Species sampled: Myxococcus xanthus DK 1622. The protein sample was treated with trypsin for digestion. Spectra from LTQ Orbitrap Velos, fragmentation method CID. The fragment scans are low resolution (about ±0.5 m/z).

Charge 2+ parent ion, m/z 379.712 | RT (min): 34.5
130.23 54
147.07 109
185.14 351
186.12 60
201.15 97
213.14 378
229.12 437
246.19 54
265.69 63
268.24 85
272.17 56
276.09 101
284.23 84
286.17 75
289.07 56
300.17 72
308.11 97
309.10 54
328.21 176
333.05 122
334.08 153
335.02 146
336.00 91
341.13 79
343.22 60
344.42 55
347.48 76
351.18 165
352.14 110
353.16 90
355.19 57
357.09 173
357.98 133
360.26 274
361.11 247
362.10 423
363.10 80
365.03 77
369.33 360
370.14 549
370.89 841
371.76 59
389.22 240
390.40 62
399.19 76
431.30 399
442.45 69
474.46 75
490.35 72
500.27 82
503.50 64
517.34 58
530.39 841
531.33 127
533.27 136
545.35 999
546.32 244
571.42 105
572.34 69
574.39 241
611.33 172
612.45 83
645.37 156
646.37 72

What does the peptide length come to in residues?
Length: 7 residues.

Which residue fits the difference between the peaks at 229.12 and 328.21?
They sit 99.09 apart, and that matches valine (V) (residue mass 99.07).

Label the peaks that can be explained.
289.07: y2 +NR; 360.26: y3 +A; 431.30: y4 +A; 530.39: y5 +V; 265.69: y5(2+); 645.37: y6 +D; 229.12: b2 +ID; 328.21: b3 +V; 399.19: b4 +A; 272.17: y2-17; 343.22: y3-17; 201.15: a2; 300.17: a3; 370.89: p-18(2+); 531.33: y5+i; 646.37: y6+i

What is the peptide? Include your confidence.
1) IDVAANR	98%

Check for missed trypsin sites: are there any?
Missed cleavages: none.

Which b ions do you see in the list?
b2, b3 and b4.

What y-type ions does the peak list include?
y2, y3, y4, y5 and y6.